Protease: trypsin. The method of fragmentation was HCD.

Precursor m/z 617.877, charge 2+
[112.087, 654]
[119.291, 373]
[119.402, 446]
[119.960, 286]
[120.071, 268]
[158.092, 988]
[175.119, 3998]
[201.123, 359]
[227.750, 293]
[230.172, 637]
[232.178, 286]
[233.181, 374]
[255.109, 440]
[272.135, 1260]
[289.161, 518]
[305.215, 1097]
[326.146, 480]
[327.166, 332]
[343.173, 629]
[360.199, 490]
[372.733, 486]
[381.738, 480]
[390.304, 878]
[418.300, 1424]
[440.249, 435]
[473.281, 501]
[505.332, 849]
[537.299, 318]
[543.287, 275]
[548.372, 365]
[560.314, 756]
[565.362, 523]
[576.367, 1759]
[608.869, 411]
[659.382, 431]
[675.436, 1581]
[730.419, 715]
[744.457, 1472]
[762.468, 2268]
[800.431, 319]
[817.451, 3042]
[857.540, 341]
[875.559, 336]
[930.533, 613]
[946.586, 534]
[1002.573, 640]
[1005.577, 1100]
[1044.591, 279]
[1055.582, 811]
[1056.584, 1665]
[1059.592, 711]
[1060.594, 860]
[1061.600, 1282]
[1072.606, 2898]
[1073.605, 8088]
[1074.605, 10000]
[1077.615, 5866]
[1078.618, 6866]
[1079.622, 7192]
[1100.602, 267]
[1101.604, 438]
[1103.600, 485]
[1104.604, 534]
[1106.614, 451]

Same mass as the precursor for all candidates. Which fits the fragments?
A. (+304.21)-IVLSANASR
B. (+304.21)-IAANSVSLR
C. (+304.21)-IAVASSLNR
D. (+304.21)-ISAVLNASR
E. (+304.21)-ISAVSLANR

E
Compare the matched b and y ions: 3 for A, 3 for B, 5 for C, 9 for D and 15 for E.

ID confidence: very strong
Identified fragments: Imm-R-NH3 = 112.087, y1-NH3 = 158.092, y1 = 175.119, y2-NH3 = 272.135, y2 = 289.161, cleaved tag = 305.215, y3-NH3 = 343.173, y3 = 360.199, a1 = 390.304, b1 = 418.300, y4 = 473.281, b2 = 505.332, y5-NH3 = 543.287, a3 = 548.372, y5 = 560.314, b3 = 576.367, prec-H2O 2+ = 608.869, y6 = 659.382, b4 = 675.436, y7 = 730.419, b5-H2O = 744.457, b5 = 762.468, y8-NH3 = 800.431, y8 = 817.451, b6-H2O = 857.540, b6 = 875.559, b7 = 946.586